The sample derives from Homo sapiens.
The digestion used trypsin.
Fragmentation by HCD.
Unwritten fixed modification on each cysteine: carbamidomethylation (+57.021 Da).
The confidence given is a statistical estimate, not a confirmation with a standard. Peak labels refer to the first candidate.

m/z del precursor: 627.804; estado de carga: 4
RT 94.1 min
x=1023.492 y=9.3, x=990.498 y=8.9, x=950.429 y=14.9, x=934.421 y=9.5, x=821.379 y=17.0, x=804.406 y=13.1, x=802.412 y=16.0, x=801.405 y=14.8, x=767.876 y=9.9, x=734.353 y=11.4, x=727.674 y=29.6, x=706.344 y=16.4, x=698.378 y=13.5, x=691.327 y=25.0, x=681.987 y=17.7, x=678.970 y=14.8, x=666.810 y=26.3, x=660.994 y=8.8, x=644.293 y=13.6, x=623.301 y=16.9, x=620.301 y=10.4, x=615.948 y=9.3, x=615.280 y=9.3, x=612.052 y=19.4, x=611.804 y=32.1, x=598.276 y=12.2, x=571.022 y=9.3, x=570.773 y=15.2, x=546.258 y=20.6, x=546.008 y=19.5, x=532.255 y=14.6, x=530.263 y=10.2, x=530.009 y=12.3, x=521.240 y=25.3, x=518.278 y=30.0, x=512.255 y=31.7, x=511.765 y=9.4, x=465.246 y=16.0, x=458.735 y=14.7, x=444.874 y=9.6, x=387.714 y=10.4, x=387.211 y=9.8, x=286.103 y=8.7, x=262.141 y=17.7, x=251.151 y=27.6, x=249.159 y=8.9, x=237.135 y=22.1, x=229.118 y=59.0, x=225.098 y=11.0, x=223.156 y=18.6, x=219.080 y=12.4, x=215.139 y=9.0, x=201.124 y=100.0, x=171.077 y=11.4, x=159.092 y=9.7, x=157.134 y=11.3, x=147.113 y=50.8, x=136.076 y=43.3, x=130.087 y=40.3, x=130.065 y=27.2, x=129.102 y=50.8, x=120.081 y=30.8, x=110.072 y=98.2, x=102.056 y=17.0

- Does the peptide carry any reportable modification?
  Yes. Mods: oxidation on M9.

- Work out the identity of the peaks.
  y_1 (147.113) | y_2 (262.141) | y_8 (1023.492) | y_8++ (512.255) | y_10++ (598.276) | y_11++ (666.810) | y_11+++ (444.874) | y_15+++ (615.280) | y_16+++ (644.293) | y_17+++ (681.987) | y_18+++ (727.674) | y_18++++ (546.008) | y_19++++ (570.773) | b_2 (229.118) | b_4 (465.246) | b_8++ (458.735) | b_9++ (532.255) | y_1-H2O (129.102) | y_1-NH3 (130.087) | a_2 (201.124) | p-CH4SO++++ (611.804) | p-H2O++++ (623.301) | internal HL-CO (223.156) | internal SH (225.098) | internal VH (237.135) | internal HL (251.151) | H immonium (110.072) | F immonium (120.081) | W immonium (159.092) | y_18++++ iso1 (546.258) | y_19++++ iso1 (571.022) | p-CH4SO++++ iso1 (612.052)

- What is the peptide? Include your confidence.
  {"DLVHLSHNM(ox)LHGDGTNRWFDK": 0.99}